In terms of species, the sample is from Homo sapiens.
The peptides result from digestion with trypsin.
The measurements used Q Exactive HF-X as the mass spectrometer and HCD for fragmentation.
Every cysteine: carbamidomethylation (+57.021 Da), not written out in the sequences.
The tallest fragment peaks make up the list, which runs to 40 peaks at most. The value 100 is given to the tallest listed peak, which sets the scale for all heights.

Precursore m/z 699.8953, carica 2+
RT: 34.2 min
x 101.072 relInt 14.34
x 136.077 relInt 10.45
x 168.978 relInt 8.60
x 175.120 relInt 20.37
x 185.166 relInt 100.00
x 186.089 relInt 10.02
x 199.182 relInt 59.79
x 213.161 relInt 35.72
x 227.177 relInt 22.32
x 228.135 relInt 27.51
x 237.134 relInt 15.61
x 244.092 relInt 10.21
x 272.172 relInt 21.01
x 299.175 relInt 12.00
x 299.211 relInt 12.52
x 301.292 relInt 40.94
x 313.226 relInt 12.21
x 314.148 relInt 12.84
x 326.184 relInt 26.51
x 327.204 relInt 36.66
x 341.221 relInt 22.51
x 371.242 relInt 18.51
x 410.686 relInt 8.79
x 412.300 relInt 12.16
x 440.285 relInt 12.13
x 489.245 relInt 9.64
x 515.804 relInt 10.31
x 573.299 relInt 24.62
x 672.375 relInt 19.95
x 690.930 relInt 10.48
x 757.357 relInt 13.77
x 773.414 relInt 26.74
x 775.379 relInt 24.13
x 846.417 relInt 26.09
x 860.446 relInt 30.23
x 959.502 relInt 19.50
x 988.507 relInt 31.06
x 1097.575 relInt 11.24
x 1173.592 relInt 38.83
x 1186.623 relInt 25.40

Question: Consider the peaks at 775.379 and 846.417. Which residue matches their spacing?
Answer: The gap comes to 71.038. The residue that fits is alanine (A), residue mass 71.037.

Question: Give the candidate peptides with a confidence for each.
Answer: VIGGLLAGQTYHVA - high

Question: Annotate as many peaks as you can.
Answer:
326.184 → y3
489.245 → y4
775.379 → y7
846.417 → y8
959.502 → y9
1186.623 → y12
213.161 → b2
327.204 → b4
440.285 → b5
757.357 → y7-H2O
185.166 → a2
299.211 → a4
228.135 → internal IGG
341.221 → internal IGGL
101.072 → Q immonium
136.077 → Y immonium

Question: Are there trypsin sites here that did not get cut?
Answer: Missed cleavages: none.

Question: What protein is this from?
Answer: Collagen alpha-3(VI) chain (COL6A3, P12111), residues 3044 to 3057.